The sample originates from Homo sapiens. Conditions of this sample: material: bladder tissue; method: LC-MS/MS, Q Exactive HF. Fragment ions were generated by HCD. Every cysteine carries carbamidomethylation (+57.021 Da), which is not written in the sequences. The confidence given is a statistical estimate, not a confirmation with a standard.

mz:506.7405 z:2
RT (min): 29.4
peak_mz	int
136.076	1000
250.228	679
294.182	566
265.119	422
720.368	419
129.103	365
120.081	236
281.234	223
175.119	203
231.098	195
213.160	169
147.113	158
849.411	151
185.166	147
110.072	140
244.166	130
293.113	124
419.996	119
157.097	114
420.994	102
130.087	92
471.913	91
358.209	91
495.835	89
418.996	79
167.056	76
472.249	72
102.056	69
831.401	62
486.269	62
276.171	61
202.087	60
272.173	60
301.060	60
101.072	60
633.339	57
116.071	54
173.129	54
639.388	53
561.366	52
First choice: YESFQNPK
Estimated confidence: high
Modified residues: none; Calculated monoisotopic mass: 1011.4662 Da; Mass error: +0.3 ppm; Explained intensity: 50%; Observed mass: 1011.466 Da; Order not shown by the fragments: none
What each peak is:
y(1)	147.113
y(2)	244.166
y(3)	358.209
y(4)	486.269
y(5)	633.339
y(6)	720.368
y(7)	849.411
b(2)	293.113
y(1)-H2O	129.103
y(1)-NH3	130.087
y(7)-H2O	831.401
a(2)	265.119
immonium Q	101.072
immonium E	102.056
immonium F	120.081
immonium Y	136.076